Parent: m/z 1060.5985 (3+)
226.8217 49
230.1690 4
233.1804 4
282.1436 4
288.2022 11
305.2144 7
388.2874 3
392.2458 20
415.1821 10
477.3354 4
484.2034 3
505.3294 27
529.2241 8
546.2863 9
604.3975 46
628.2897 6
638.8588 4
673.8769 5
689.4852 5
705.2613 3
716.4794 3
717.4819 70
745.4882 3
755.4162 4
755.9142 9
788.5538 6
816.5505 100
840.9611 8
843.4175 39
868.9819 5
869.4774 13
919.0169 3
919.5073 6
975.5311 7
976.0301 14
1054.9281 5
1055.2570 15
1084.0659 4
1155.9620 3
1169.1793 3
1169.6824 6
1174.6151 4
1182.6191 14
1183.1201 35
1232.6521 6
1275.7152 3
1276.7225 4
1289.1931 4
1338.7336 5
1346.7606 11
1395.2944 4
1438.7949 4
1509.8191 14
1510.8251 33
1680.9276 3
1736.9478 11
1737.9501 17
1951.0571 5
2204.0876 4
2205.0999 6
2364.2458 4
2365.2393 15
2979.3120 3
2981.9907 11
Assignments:
288.2022	y2
546.2863	y4
843.4175	y7
1275.7152	y8
1346.7606	y9
673.8769	y9²⁺
1509.8191	y10
755.4162	y10²⁺
1736.9478	y13
868.9819	y13²⁺
975.5311	y15²⁺
2364.2458	y19
1182.6191	y19²⁺
392.2458	b1
505.3294	b2
604.3975	b3
717.4819	b4
816.5505	b5
1169.1793	b17²⁺
477.3354	a2
689.4852	a4
788.5538	a5
1054.9281	precursor-NH3³⁺
415.1821	internal-PTTD
529.2241	internal-PTTDN
628.2897	internal-PTTDNV
305.2144	whole tag
976.0301	y15²⁺+i
1055.2570	precursor-NH3³⁺+i
1169.6824	b17²⁺+i
1183.1201	y19²⁺+i
1276.7225	y8+i
1737.9501	y13+i
Best candidate: [+304.2071]-SIVLVPTTDNVGGIYAK[+304.2071]PAEEELR
Match probability: 0.99
Other contenders: none found
Chemical formula: C130[13C]14H237N31[15N]4O44
Mass error: +0.1 ppm
Bond coverage: 13 of 23
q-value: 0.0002

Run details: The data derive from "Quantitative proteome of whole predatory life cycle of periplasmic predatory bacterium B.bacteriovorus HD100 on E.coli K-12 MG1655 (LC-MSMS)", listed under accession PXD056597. The specimen is from Bdellovibrio bacteriovorus HD100. Conditions of this sample: strain: HD100 and K-12 MG1655; material: cell pellet; genotype: wild type; medium: Ca/HEPES buffer. The protease used was trypsin. The spectra were recorded on Orbitrap Fusion Lumos.